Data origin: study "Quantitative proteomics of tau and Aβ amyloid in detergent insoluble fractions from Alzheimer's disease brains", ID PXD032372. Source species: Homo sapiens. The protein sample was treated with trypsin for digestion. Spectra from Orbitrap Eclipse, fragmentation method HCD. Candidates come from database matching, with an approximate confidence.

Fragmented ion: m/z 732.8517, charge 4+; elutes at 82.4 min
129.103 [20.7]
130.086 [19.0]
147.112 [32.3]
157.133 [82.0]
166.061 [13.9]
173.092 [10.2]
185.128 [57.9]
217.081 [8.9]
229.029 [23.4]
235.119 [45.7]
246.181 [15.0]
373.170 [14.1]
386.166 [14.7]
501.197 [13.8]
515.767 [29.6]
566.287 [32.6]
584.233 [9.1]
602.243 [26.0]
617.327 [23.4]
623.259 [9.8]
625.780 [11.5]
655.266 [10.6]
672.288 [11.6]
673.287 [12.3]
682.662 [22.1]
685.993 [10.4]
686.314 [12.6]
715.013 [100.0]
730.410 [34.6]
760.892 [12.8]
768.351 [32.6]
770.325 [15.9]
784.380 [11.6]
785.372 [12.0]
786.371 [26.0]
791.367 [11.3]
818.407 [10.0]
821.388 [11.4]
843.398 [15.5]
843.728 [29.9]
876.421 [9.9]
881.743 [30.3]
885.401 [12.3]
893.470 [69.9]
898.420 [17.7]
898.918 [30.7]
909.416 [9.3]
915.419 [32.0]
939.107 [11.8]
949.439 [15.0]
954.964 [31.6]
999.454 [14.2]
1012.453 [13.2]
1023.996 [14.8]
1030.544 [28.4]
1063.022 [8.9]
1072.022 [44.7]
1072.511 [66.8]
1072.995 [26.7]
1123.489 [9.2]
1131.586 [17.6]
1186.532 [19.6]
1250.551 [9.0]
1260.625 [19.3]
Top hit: LATDK(fo)NDPHLC(cam)DFIETHYLNEQVK
Reliability: moderate
Precursor neutral mass: 2927.378 Da
Interpreted peaks:
129.103,y1-H2O
130.086,y1-NH3
147.112,y1
157.133,a2
173.092,internal AT
185.128,b2
217.081,internal TD
235.119,internal PH
246.181,y2
373.170,internal TDK(fo)
386.166,internal DK(fo)N
501.197,internal DK(fo)ND
515.767,y8++
566.287,y9++
617.327,y5
623.259,internal PHLC(cam)D
682.662,y16+++
715.013,y17+++
730.410,y6
760.892,y12++
768.351,b7-H2O
770.325,internal PHLC(cam)DF
786.371,b7
791.367,y19+++
818.407,y13++
843.398,y20+++
843.728,y20+++ isotope
881.743,y21+++
893.470,y7
898.420,y14++
898.918,y14++ isotope
915.419,y22+++
939.107,y23+++
954.964,y15++
1030.544,y8
1063.022,y17-H2O++
1072.022,y17++
1131.586,y9
1186.532,y19++
1260.625,y10